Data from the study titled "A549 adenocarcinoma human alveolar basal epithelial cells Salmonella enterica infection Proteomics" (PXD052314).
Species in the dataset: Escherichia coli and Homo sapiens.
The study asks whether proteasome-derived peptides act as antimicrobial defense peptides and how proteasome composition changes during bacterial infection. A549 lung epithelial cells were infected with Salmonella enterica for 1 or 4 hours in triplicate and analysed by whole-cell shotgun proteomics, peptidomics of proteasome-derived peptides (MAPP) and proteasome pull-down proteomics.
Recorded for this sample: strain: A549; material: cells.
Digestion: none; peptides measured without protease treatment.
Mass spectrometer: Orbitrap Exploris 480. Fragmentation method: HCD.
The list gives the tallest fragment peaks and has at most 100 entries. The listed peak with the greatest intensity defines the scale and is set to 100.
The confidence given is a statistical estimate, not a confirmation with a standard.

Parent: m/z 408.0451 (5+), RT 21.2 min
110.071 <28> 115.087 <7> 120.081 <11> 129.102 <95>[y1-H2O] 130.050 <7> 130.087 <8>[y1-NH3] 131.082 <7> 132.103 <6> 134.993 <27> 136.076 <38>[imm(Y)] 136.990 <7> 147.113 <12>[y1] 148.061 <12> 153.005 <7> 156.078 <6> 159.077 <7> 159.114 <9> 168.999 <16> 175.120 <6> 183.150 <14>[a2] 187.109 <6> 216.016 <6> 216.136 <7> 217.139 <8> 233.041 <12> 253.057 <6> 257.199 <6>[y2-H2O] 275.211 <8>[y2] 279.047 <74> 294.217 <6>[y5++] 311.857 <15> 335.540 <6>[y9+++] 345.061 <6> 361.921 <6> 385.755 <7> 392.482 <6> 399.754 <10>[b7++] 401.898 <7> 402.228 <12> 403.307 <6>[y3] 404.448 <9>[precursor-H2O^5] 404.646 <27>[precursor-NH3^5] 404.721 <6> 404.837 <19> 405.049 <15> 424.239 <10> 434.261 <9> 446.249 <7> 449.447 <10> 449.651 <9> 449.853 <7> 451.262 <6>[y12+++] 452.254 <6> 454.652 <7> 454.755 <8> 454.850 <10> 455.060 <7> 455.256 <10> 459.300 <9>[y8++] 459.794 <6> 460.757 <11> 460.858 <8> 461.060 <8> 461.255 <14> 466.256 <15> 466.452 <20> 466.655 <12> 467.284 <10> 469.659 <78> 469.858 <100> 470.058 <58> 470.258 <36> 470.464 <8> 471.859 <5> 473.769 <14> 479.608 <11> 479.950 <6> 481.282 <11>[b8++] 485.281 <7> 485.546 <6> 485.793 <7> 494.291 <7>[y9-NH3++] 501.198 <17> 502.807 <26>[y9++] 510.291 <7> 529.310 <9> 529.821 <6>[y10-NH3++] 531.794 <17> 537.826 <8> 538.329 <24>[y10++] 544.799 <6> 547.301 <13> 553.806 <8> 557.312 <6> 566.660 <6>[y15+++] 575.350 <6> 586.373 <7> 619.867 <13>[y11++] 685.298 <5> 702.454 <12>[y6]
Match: PLKSKMIYASSKDAIKKK
Confidence: very strong, 99%
Mods: none
Precursor mass error: +1.3 ppm
Observed mass: 2035.189 Da
Order taken from the database: P1-K3, S4-M6, S11-K12, A14-I15